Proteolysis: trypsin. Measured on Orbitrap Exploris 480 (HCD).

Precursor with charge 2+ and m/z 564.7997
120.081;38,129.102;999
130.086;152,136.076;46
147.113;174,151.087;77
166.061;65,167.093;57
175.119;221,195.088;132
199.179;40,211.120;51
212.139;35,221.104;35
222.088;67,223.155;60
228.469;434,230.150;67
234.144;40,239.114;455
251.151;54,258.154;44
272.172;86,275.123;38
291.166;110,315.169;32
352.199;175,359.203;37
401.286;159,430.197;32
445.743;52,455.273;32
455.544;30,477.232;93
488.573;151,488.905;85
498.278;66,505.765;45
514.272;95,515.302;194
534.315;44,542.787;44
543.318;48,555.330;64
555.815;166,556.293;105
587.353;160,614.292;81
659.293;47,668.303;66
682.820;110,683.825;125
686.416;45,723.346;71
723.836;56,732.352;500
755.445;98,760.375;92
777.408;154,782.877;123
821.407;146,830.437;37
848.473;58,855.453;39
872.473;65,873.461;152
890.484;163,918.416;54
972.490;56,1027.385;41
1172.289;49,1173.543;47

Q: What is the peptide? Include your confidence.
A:
#1 THLFDSRPR (98%)

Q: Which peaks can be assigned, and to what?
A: 120.081 = immonium F, 175.119 = y1, 211.120 = a2, 221.104 = b2-18, 239.114 = b2, 258.154 = y4^2, 272.172 = y2, 352.199 = b3, 445.743 = y7^2, 498.278 = y4-17, 505.765 = y8-17^2, 514.272 = y8^2, 515.302 = y4, 556.293 = parent-17^2, 614.292 = b5, 760.375 = y6-17, 777.408 = y6, 872.473 = y7-18, 873.461 = y7-17, 890.484 = y7

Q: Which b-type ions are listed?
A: b2, b3 and b5.